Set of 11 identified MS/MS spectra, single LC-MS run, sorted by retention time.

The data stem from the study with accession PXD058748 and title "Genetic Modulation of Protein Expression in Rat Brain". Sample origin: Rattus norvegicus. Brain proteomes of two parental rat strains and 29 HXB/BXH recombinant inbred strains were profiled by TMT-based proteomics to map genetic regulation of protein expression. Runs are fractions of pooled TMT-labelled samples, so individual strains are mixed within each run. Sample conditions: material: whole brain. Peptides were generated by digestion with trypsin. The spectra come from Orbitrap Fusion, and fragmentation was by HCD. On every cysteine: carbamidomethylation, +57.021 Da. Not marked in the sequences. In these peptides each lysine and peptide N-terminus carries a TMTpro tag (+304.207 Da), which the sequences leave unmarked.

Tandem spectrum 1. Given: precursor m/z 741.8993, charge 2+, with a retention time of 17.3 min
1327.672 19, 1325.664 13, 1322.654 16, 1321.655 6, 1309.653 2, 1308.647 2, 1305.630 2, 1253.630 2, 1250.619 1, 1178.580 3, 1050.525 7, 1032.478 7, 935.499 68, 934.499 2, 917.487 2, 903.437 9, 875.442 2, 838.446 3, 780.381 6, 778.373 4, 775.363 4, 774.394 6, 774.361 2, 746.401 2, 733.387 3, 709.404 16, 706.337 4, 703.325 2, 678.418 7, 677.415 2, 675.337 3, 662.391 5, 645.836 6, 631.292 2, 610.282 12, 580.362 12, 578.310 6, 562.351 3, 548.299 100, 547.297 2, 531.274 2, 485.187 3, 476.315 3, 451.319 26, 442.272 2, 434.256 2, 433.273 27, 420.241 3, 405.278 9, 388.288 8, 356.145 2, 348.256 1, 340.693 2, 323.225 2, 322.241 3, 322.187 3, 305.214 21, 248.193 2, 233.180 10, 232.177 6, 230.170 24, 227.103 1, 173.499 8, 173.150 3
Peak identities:
mz,ion
451.319,y1
580.362,y2
709.404,y3
838.446,y4
935.499,y5
1050.525,y6
433.273,b1
548.299,b2
774.394,b4
903.437,b5
1032.478,b6
562.351,y2-H2O
917.487,y5-H2O
531.274,b2-NH3
405.278,a1
746.401,a4
875.442,a5
733.387,prec-NH3++
227.103,int PE
356.145,int PEE
485.187,int PEEE
305.214,tag ion
ID: QDPEEEK, 99%
Mass error: -1.2 ppm
Residues the ladder does not order: none

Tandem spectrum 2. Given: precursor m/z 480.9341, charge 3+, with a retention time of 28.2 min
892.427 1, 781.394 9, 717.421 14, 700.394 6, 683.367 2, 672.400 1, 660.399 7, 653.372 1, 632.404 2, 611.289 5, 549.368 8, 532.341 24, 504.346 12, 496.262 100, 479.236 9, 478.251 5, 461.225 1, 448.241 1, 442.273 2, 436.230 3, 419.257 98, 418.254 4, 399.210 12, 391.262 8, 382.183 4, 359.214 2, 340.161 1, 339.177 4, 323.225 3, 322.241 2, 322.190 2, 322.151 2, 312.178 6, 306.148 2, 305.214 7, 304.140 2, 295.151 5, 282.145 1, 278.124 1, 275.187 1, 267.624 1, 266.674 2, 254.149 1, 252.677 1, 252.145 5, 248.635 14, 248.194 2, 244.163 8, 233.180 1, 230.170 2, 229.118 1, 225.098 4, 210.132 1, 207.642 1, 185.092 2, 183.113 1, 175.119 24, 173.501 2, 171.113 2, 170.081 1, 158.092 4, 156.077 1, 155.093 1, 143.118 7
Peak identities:
mz,ion
175.119,y1
312.178,y2
399.210,y3
496.262,y4
248.635,y4++
611.289,y5
306.148,y5++
781.394,y7
419.257,b1
532.341,b2
660.399,b3
717.421,b4
158.092,y1-NH3
295.151,y2-NH3
382.183,y3-NH3
478.251,y4-H2O
479.236,y4-NH3
892.427,y8-NH3
700.394,b4-NH3
391.262,a1
504.346,a2
632.404,a3
143.118,int GL-CO
171.113,int GL
185.092,int PS
225.098,int SH
229.118,int LD
304.140,int PSH-H2O
322.151,int PSH
305.214,tag ion
ID: NLQGLDPSHR, 99%
Mass error: -0.1 ppm
Residues the ladder does not order: none

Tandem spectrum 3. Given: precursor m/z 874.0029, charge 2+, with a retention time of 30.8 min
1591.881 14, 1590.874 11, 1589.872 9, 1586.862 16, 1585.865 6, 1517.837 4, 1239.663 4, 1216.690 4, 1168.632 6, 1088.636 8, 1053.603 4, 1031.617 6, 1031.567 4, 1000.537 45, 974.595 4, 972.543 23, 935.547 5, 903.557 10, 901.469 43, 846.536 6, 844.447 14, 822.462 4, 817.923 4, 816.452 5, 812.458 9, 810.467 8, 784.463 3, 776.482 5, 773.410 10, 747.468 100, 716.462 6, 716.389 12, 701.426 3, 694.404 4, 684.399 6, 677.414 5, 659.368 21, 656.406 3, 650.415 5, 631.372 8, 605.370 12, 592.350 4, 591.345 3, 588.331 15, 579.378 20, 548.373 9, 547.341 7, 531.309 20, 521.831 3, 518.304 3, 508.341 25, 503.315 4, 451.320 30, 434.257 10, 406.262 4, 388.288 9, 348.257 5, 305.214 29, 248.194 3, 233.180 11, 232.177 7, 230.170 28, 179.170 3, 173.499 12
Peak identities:
mz,ion
451.320,y1
694.404,y3
822.462,y4
935.547,y5
434.257,b1
547.341,b2
684.399,b3
812.458,b4
1053.603,b6
518.304,b6-H2O++
406.262,a1
656.406,a3
784.463,a4
305.214,tag ion
ID: ELHQLQNEK, 90%
Mass error: -0.5 ppm
Residues the ladder does not order: N7-E8

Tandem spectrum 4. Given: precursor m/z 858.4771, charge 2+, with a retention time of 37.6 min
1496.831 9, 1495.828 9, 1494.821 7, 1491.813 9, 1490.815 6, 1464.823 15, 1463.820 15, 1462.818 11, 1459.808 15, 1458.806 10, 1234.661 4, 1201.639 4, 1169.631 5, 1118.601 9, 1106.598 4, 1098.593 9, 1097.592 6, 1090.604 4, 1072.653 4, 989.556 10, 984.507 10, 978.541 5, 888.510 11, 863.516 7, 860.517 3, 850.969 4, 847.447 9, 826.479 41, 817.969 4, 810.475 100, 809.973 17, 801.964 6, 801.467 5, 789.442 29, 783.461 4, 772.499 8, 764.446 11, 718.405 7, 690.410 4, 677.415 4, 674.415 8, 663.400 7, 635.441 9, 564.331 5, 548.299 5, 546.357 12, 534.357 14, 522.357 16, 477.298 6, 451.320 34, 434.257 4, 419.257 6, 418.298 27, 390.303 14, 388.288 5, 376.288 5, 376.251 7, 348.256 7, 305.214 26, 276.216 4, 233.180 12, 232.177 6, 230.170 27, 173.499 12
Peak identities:
mz,ion
451.320,y1
418.298,b1
546.357,b2
674.415,b3
789.442,b4
888.510,b5
989.556,b6
1118.601,b7
534.357,y2-CH4SO
663.400,y3-CH4SO
764.446,y4-CH4SO
863.516,y5-CH4SO
978.541,y6-CH4SO
1106.598,y7-CH4SO
1234.661,y8-CH4SO
1201.639,b8-CH4SO
390.303,a1
860.517,a5
1090.604,a7
826.479,prec-CH4SO++
305.214,tag ion
ID: LQQDVTEM[+15.9949]K, 99%
Mass error: -1.4 ppm
Residues the ladder does not order: none

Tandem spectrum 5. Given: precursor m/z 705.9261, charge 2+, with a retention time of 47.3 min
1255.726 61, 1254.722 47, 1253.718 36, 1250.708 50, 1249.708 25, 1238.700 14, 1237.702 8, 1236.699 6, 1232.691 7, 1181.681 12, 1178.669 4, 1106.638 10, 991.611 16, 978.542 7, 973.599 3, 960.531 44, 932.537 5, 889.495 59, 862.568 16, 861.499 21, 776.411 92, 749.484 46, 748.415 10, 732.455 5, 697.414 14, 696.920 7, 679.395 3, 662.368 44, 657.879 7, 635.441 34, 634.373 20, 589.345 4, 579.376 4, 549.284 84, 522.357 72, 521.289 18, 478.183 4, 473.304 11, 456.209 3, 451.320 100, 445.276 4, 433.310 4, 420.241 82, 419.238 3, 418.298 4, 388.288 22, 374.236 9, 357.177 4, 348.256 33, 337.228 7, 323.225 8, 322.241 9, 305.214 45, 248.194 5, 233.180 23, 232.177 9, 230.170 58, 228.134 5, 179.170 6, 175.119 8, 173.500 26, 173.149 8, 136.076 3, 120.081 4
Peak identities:
mz,ion
451.320,y1
522.357,y2
635.441,y3
749.484,y4
862.568,y5
991.611,y6
420.241,b1
549.284,b2
662.368,b3
776.411,b4
889.495,b5
960.531,b6
433.310,y1-H2O
732.455,y4-NH3
973.599,y6-H2O
521.289,a2
634.373,a3
748.415,a4
861.499,a5
932.537,a6
696.920,prec-H2O++
697.414,prec-NH3++
228.134,int IN
357.177,int EIN
305.214,tag ion
ID: DEINLAK, 99%
Mass error: +0.1 ppm
Residues the ladder does not order: none

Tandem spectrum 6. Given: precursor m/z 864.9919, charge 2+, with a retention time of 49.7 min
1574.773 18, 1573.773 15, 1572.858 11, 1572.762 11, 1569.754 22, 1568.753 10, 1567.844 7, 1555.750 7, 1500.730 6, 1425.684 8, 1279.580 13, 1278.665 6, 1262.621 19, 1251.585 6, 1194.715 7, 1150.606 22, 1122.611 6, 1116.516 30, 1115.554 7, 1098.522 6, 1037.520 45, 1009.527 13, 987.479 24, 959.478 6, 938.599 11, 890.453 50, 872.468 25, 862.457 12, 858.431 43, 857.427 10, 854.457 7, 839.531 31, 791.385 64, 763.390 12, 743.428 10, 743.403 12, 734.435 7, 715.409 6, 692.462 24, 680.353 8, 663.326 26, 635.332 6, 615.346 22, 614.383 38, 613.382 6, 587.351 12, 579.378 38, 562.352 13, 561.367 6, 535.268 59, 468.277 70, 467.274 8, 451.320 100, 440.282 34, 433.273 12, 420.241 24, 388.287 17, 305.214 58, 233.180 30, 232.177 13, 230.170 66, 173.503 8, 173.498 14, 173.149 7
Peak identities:
mz,ion
451.320,y1
579.378,y2
692.462,y3
839.531,y4
938.599,y5
1194.715,y7
420.241,b1
535.268,b2
663.326,b3
791.385,b4
890.453,b5
1037.520,b6
1150.606,b7
1278.665,b8
561.367,y2-H2O
562.352,y2-NH3
635.332,a3
763.390,a4
862.457,a5
1009.527,a6
1122.611,a7
305.214,tag ion
ID: DDQQVFIQK, 99%
Mass error: -0.6 ppm
Residues the ladder does not order: none
Likely co-fragmented peptide: YFQDEEYK, charge 2, m/z 865.45; its peaks: y2 614.383, b2 615.346, b3 743.403, y3 743.428, b4 858.431, y4 872.468, b5 987.479, y6 1115.554, b6 1116.516, y7 1262.621, b7 1279.580

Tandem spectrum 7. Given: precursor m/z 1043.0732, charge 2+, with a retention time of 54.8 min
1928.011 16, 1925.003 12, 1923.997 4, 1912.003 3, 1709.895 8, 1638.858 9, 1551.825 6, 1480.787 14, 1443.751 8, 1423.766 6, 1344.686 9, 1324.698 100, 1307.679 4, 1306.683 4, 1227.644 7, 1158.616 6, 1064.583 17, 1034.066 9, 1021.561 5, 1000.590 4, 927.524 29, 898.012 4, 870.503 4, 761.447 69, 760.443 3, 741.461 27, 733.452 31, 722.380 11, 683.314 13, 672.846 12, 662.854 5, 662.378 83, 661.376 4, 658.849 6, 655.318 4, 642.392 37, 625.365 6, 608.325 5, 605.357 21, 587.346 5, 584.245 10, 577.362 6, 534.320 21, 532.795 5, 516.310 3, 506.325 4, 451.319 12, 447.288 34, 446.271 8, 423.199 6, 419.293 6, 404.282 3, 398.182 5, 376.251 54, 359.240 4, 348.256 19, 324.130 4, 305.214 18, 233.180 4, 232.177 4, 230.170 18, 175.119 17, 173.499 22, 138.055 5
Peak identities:
mz,ion
175.119,y1
359.240,y3
446.271,y4
642.392,y6
741.461,y7
870.503,y8
927.524,y9
1064.583,y10
532.795,y10++
1227.644,y11
1324.698,y12
662.854,y12++
1423.766,y13
1480.787,y14
1551.825,y15
1638.858,y16
1709.895,y17
376.251,b1
447.288,b2
534.320,b3
605.357,b4
662.378,b5
761.447,b6
1021.561,b8
1158.616,b9
608.325,b10++
1344.686,b11
672.846,b11++
1443.751,b12
722.380,b12++
625.365,y6-NH3
1306.683,y12-H2O
1307.679,y12-NH3
516.310,b3-H2O
587.346,b4-H2O
348.256,a1
419.293,a2
506.325,a3
577.362,a4
733.452,a6
1034.066,prec-H2O++
324.130,int HGE
398.182,int PYH
423.199,int HGEV
584.245,int PYHGE
683.314,int PYHGEV
305.214,tag ion
ID: AASAGVPYHGEVPVSLAR, 99%
Mass error: -1.0 ppm
Residues the ladder does not order: P13-V14, L16-A17

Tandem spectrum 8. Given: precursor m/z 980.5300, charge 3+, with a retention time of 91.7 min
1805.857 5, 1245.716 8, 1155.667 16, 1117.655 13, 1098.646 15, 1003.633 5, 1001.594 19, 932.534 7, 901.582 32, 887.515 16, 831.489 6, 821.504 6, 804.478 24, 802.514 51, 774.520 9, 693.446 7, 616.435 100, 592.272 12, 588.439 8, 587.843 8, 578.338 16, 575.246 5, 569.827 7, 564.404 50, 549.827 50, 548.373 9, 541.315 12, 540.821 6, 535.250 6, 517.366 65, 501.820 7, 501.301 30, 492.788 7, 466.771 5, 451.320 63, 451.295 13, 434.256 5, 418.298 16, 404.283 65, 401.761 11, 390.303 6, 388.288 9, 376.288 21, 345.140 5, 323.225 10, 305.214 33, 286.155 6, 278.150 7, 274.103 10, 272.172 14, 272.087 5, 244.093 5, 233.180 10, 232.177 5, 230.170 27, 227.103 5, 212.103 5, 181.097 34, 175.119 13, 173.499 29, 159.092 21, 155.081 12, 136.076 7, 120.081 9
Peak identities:
mz,ion
451.320,y1
564.404,y2
693.446,y3
821.504,y4
404.283,b1
517.366,b2
616.435,b3
802.514,b4
901.582,b5
1117.655,b7
1245.716,b9
804.478,y4-NH3
1001.594,y6-CH4SO
1098.646,y7-CH4SO
1155.667,y8-CH4SO
376.288,a1
588.439,a3
774.520,a4
155.081,int GP
244.093,int DGA
274.103,int TDG
286.155,int VW
345.140,int TDGA
159.092,Imm-W
305.214,tag ion
ID: VLVWVTDGASSDSVGPPM[+15.9949]QELK, 99%
Mass error: +2.5 ppm
Residues the ladder does not order: T6-D7, G8-A9, S10-M18

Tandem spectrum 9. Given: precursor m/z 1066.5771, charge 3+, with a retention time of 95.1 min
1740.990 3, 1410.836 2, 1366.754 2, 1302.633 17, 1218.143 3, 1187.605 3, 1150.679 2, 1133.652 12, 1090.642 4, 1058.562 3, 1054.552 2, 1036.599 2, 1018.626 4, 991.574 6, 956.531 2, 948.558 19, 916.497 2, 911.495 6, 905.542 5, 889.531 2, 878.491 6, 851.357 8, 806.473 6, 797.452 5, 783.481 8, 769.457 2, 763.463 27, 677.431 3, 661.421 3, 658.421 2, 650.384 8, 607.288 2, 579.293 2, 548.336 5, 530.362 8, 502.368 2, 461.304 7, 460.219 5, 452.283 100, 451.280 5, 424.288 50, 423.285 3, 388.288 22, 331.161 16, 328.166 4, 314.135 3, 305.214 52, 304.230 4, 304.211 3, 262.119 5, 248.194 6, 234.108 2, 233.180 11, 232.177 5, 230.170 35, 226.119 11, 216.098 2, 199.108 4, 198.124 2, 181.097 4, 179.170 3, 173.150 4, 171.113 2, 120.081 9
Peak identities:
mz,ion
234.108,y2
331.161,y3
763.463,y4
878.491,y5
991.574,y6
1090.642,y7
1366.754,y9
948.558,y11++
452.283,b1
650.384,b3
797.452,b4
911.495,b5
1058.562,b6
1187.605,b7
1302.633,b8
916.497,b10++
1054.552,b12++
1218.143,b15++
216.098,y2-H2O
314.135,y3-NH3
424.288,a1
769.457,a4
171.113,int PT-CO
181.097,int PT-H2O
198.124,int PQ-CO
199.108,int PT
226.119,int PQ
262.119,int FN
460.219,int PTFN
502.368,int PK-CO
530.362,int PK
548.336,int DK
607.288,int PTFNF
658.421,int KPQ
661.421,int LDK
677.431,int PKF
806.473,int PKFE
905.542,int PKFEV
1018.626,int PKFEVL
120.081,Imm-F
305.214,tag ion
ID: FPTFNFEDPKFEVLDKPQS, 99%
Mass error: -5.4 ppm
Residues the ladder does not order: P2-T3, P9-K10, F11-E12, Q18-S19

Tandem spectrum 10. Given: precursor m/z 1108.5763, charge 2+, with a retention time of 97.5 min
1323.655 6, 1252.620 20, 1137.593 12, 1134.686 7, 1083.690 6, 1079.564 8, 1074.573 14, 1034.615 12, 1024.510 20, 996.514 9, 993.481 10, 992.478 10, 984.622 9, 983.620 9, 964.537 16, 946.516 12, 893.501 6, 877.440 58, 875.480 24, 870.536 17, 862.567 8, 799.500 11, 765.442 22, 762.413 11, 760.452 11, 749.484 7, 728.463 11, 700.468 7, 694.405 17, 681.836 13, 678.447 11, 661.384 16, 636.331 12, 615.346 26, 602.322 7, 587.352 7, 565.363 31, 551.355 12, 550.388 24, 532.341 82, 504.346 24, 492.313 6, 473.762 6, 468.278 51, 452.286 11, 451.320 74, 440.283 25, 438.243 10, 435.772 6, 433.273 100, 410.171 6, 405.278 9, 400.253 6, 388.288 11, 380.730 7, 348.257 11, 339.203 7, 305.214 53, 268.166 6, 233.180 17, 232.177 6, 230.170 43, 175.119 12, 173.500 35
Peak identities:
mz,ion
451.320,y1
565.363,y2
694.405,y3
765.442,y4
893.501,y5
964.537,y6
1079.564,y7
468.278,b1
615.346,b2
762.413,b3
877.440,b4
1024.510,b5
1137.593,b6
1252.620,b7
1323.655,b8
440.283,a1
587.352,a2
996.514,a5
410.171,int FFD
305.214,tag ion
ID: YFFDFLDAQAENK, 99%
Mass error: -3.0 ppm
Residues the ladder does not order: none

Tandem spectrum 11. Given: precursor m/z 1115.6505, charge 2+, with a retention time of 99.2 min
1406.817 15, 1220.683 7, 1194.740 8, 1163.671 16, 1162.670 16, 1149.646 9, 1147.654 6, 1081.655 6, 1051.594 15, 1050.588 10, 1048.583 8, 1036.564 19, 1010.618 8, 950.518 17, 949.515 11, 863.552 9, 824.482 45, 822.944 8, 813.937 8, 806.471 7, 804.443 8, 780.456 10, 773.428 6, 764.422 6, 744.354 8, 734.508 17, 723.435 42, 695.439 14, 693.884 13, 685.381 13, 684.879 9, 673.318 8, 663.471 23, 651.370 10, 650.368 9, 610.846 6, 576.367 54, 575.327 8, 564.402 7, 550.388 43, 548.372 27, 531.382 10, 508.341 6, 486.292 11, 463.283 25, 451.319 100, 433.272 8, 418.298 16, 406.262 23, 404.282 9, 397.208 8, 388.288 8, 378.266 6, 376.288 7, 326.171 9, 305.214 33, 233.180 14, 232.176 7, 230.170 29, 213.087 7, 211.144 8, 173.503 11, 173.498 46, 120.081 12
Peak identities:
mz,ion
451.319,y1
550.388,y2
663.471,y3
734.508,y4
863.552,y5
1010.618,y6
1081.655,y7
1194.740,y8
1406.817,y10
406.262,b1
463.283,b2
576.367,b3
723.435,b4
824.482,b5
1036.564,b7
1149.646,b8
1220.683,b9
806.471,b5-H2O
378.266,a1
548.372,a3
695.439,a4
213.087,int PD
326.171,int PDL
397.208,int PDLA
673.318,int PDLAFE
120.081,Imm-F
305.214,tag ion
ID: TGLFTPDLAFEAIVK, 99%
Mass error: -1.9 ppm
Residues the ladder does not order: P6-D7